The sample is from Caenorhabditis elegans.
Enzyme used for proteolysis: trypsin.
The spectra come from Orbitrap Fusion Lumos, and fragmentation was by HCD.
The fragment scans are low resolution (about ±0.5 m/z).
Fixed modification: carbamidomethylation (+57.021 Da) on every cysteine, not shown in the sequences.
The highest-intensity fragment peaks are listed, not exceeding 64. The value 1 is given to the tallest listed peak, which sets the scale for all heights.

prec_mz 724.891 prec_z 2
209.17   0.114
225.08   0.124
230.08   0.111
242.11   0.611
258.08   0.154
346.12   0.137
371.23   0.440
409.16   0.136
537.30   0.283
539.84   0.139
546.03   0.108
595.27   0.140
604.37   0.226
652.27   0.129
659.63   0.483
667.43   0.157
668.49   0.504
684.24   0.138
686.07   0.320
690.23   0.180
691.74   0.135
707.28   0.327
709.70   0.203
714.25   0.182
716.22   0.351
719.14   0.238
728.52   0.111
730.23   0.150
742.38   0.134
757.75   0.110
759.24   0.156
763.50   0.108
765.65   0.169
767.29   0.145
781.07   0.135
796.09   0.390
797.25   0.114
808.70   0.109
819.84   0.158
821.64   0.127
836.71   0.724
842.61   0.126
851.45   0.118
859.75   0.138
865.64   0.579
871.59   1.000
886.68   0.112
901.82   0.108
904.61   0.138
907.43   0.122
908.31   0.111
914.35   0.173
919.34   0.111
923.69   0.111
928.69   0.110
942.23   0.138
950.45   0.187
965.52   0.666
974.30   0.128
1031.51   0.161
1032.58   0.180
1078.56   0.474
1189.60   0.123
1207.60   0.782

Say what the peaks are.
409.16 -> y3 +YAR; 537.30 -> y4 +K; 652.27 -> y5 +D; 965.52 -> y8 +EAI; 1078.56 -> y9 +L; 539.84 -> y9++; 1207.60 -> y10 +E; 604.37 -> y10++; 668.49 -> y11++ +Q; 242.11 -> b2 +IQ; 371.23 -> b3 +E; 684.24 -> b6 +LEA; 1189.60 -> y10-H2O; 225.08 -> b2-NH3; 595.27 -> b5-H2O; 667.43 -> b6-NH3; 716.22 -> p-H2O++

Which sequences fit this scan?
{"IQELEAIDKYAR": "99%"}

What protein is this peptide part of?
Kettin homolog (ketn-1, V6CLP5), residues 2765 to 2776.